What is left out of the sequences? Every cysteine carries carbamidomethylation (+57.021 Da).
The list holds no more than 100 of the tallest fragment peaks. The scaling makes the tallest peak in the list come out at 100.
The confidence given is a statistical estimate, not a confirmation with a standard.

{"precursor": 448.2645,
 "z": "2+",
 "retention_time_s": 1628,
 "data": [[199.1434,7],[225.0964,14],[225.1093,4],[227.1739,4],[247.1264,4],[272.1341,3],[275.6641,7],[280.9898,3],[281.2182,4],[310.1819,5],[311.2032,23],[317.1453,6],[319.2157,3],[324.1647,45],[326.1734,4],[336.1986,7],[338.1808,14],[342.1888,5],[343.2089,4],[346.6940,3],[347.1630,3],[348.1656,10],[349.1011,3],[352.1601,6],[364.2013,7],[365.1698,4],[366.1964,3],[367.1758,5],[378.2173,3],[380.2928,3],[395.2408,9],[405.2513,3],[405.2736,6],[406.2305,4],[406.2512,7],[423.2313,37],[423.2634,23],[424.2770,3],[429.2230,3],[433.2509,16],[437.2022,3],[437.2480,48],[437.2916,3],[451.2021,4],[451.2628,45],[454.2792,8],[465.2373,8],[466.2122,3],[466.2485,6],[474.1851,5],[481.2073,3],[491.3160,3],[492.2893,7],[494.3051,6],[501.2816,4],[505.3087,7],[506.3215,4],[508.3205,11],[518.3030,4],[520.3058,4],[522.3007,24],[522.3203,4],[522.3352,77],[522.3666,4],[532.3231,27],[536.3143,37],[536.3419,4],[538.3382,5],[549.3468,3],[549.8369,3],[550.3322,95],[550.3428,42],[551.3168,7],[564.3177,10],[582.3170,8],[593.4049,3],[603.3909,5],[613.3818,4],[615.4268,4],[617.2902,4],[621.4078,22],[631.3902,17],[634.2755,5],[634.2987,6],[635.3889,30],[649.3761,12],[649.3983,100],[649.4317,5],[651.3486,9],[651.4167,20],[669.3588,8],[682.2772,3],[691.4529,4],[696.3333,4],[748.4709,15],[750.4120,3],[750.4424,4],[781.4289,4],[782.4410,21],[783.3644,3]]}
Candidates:
1. LLSHVVVE, 99%
Error: -3.4 ppm
Share of listed intensity explained: 54%
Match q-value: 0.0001
Precursor neutral mass: 894.514 Da
Termini: one end was not made by the enzyme
Ions assigned: 227.1739 -> b2, 247.1264 -> y2, 275.6641 -> b5++, 324.1647 -> internal SHV, 326.1734 -> y6-H2O++, 336.1986 -> internal HVV, 338.1808 -> internal LSH, 423.2313 -> internal SHVV, 433.2509 -> b4-H2O, 437.2480 -> internal LSHV, 451.2628 -> b4, 522.3352 -> a5, 532.3231 -> b5-H2O, 550.3322 -> b5, 564.3177 -> y5-H2O, 582.3170 -> y5, 621.4078 -> a6, 631.3902 -> b6-H2O, 649.3983 -> b6, 651.3486 -> y6-H2O, 669.3588 -> y6, 748.4709 -> b7, 782.4410 -> y7

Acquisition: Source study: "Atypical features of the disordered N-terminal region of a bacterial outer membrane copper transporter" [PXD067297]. Organism of origin: Caulobacter vibrioides NA1000. Recorded for this sample: strain: NA1000; medium: PYE. Cleaved with trypsin. Measurements were performed with timsTOF Pro as the instrument.